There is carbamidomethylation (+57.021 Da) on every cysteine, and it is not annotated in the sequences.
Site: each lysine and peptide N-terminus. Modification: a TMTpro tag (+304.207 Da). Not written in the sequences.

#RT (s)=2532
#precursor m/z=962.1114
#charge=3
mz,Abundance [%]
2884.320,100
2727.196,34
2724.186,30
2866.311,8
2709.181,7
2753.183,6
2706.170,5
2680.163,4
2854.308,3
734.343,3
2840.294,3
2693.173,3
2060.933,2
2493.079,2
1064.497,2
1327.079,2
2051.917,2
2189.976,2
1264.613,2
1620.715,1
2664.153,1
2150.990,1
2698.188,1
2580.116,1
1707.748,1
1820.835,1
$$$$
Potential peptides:
#1 SSSEESATTTSPESISGSVPSSGSSGR + a sodium ion in place of a proton (+21.982 Da) (site open), 40%
#2 anything else, 60%
Measured neutral mass: 2883.312 Da
Labelled peaks:
734.343  y(8)
1064.497  y(12)
1264.613  y(14)
1620.715  b(13)
1707.748  b(14)
1820.835  b(15)
2051.917  b(18)
2060.933  y(22)
2150.990  b(19)
2189.976  y(23)
2493.079  y(26)
2884.320  parent

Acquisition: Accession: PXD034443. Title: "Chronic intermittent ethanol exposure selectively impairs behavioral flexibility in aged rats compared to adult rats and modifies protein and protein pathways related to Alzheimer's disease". The sample analysed here came from Rattus norvegicus. Digestion was done with trypsin. The instrument was Q Exactive HF.